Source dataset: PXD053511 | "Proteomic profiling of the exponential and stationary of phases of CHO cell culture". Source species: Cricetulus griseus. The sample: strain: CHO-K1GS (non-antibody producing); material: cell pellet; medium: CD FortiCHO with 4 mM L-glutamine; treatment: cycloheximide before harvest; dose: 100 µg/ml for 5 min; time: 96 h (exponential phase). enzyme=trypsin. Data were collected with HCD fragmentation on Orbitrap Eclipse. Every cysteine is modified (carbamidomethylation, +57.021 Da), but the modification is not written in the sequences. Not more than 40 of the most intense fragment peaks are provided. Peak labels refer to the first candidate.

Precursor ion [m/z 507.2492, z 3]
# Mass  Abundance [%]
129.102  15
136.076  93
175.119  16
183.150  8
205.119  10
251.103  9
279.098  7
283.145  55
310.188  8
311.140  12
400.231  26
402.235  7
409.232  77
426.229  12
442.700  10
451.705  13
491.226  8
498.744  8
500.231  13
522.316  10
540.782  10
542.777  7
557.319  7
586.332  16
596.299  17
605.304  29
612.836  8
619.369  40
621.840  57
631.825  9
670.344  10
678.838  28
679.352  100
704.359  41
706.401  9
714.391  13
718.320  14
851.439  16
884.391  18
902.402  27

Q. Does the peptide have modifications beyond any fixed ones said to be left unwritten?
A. No modification to report.

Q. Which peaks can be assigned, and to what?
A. 136.076 imm Y, 175.119 y1, 283.145 a2, 311.140 b2, 400.231 y3, 426.229 y7^2, 540.782 y9^2, 586.332 y5, 596.299 y10-H2O^2, 605.304 y10^2, 678.838 y11^2, 714.391 y6

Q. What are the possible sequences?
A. YFETQHQSVPQR [confident, 99%]

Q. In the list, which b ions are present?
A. b2.

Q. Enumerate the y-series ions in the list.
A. y1, y3, y5, y6, y7, y9, y10 and y11.

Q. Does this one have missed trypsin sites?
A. None were missed.